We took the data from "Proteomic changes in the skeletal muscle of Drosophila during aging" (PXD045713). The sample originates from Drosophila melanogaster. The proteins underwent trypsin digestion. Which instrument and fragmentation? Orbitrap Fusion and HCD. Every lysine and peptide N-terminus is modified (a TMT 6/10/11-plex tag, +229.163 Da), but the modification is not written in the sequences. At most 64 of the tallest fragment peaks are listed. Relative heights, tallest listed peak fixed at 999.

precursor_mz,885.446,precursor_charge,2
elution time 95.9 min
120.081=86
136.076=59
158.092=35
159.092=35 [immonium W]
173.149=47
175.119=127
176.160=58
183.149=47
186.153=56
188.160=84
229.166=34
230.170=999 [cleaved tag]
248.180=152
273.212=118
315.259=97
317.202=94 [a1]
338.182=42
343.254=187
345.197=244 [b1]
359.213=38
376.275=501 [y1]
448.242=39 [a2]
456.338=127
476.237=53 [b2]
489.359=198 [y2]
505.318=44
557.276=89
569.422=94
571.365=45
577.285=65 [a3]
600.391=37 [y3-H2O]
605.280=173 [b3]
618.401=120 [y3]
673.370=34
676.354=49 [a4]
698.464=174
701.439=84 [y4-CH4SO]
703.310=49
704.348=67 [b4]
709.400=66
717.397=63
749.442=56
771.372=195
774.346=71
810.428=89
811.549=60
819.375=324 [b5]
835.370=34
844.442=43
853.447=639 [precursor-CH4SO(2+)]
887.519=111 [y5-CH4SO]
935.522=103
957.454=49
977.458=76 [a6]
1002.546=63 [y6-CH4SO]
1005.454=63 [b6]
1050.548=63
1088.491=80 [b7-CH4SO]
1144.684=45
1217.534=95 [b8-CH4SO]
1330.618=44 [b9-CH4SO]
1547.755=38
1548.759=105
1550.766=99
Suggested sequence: DMEVDWM[Oxidation]ELK
Probability correct: 0.99
Other possibilities: n/a
PTMs: oxidation on M7
Formula: C72[13C]8H126N14[15N]2O24S2
Calculated mass: 1768.8781 Da
Matched intensity: 58%
Bonds covered: 9 of 9
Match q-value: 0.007
Source protein: Calpain-A (CalpA, Q11002)